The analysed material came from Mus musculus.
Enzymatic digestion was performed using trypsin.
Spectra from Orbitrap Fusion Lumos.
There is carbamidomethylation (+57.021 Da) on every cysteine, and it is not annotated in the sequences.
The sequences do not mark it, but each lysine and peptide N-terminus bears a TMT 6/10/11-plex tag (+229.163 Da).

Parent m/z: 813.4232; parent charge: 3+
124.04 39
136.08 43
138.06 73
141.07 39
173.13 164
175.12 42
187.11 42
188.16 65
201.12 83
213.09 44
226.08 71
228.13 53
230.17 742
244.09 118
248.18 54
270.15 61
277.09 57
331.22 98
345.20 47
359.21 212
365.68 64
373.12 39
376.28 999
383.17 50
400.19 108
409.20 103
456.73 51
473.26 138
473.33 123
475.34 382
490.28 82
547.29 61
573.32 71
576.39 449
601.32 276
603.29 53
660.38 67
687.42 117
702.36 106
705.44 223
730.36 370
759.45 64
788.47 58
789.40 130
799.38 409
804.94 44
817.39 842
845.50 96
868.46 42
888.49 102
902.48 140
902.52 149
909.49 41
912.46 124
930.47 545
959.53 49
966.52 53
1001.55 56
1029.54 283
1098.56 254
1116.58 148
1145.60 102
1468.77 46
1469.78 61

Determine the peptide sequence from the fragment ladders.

The precursor appears at m/z 813.4232 with charge 3+; its neutral mass is 2437.248 Da.

The y ladder begins at 19.018 (water plus a proton) and is read from the C-terminus:
y1 376.28: +357.26 = K(+229.16)
y2 475.34: +99.06 = V
y3 576.39: +101.05 = T
y4 705.44: +129.05 = E
y6 909.49: +204.05 = a gap consistent with G + M(+15.99)
y7 966.52: +57.03 = G
Final y -> MH+: 1471.74 = residues not identified by this step

b ions read from the N-terminal end; the starting point is a proton (1.007):
b1 359.21: +358.20 = E with the terminal +229.16
b2 473.26: +114.05 = N
b3 601.32: +128.06 = Q
b4 730.36: +129.04 = E
b5 817.39: +87.03 = S
b6 930.47: +113.08 = L/I
b7 1029.54: +99.07 = V
b8 1116.58: +87.04 = S

Across the two ladders, b 1116.58 to the complement of y 966.52: 356.16 = residues not identified by this step

Sequence with mass gaps: ENQESLVS<gap 356.16>G<gap 204.05>ETVK. L stands for leucine or isoleucine, which have the same mass.

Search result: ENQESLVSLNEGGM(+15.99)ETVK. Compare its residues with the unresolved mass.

LNE weighs 356.170, for the gap of 356.16.
GM(+15.99) weighs 204.057, for the gap of 204.05.
Peptide mass: 2437.241 Da (calculated).

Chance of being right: 0.99
What each peak is: 376.28 -> y1; 475.34 -> y2; 576.39 -> y3; 705.44 -> y4; 909.49 -> y6; 966.52 -> y7; 359.21 -> b1; 473.26 -> b2; 601.32 -> b3; 730.36 -> b4; 817.39 -> b5; 930.47 -> b6; 1029.54 -> b7; 1116.58 -> b8; 687.42 -> y4-H2O; 788.47 -> y5-CH4SO; 845.50 -> y6-CH4SO; 902.52 -> y7-CH4SO; 1145.60 -> y9-CH4SO; 799.38 -> b5-H2O; 912.46 -> b6-H2O; 1098.56 -> b8-H2O; 331.22 -> a1; 573.32 -> a3; 702.36 -> a4; 789.40 -> a5; 902.48 -> a6; 1001.55 -> a7; 173.13 -> SL-CO internal; 187.11 -> VS internal; 201.12 -> SL internal; 226.08 -> NE-H2O internal; 228.13 -> LN internal; 244.09 -> NE internal; 277.09 -> M(+15.99)E internal; 230.17 -> whole tag
Apparently also in the isolation window: ETSLVEAYEK (2+, m/z 813.96): 547.29 -> b3; 660.38 -> b4; 759.45 -> b5; 868.46 -> y5; 888.49 -> b6; 959.53 -> b7